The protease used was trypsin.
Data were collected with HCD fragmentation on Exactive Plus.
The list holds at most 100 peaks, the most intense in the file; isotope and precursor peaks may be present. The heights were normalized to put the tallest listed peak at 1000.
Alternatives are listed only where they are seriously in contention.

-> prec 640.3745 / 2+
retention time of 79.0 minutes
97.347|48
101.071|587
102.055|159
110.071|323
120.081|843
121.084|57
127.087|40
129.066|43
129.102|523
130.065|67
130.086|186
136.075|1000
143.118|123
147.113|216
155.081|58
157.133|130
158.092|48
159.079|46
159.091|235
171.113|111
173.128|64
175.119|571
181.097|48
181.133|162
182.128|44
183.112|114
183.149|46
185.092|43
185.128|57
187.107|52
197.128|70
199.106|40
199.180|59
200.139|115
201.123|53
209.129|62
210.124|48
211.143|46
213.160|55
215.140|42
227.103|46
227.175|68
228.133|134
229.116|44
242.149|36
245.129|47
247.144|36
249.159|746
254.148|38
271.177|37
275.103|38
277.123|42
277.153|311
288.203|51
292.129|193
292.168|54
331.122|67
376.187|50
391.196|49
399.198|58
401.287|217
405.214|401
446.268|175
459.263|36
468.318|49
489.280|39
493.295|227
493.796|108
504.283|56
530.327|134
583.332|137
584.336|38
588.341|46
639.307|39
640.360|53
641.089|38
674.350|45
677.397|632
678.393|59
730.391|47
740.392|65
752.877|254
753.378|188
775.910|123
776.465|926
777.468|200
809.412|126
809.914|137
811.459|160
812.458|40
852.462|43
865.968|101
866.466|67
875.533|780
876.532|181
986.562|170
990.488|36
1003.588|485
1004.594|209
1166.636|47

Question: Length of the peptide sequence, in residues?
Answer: 10 residues long.

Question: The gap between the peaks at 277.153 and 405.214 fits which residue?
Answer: A difference of 128.061 is observed; it matches glutamine (Q), residue mass 128.059.

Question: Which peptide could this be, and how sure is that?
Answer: LYQVVFELLR
Conf.: firm

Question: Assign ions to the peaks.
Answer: 101.071 [Imm-Q]; 102.055 [Imm-E]; 120.081 [Imm-F]; 121.084 [Imm-F 13C]; 136.075 [Imm-Y]; 158.092 [y1-NH3]; 175.119 [y1]; 199.180 [LL-CO internal]; 200.139 [QV-CO internal]; 227.175 [LL internal]; 228.133 [QV internal]; 247.144 [VF internal]; 249.159 [a2]; 271.177 [y2-NH3]; 277.153 [b2]; 288.203 [y2]; 292.129 [YQ internal]; 376.187 [VFE internal]; 391.196 [YQV internal]; 401.287 [y3]; 405.214 [b3]; 493.295 [y8-H2O++]; 493.796 [y8-H2O++ 13C]; 504.283 [b4]; 530.327 [y4]; 677.397 [y5]; 776.465 [y6]; 777.468 [y6 13C]; 875.533 [y7]; 876.532 [y7 13C]; 986.562 [y8-NH3]; 1003.588 [y8]; 1004.594 [y8 13C]; 1166.636 [y9]

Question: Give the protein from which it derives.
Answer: UDP-N-acetylglucosamine--N-acetylmuramyl-(pentapeptide) pyrophosphoryl-undecaprenol N-acetylglucosamine transferase (murG, Q2RK79), residues 327 to 336; it is shared, with other genes numbering 1.

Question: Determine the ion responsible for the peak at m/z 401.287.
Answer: Identity of m/z 401.287: y3 - the last 3 residues (LLR), charge 1+.

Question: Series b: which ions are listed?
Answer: b2, b3 and b4.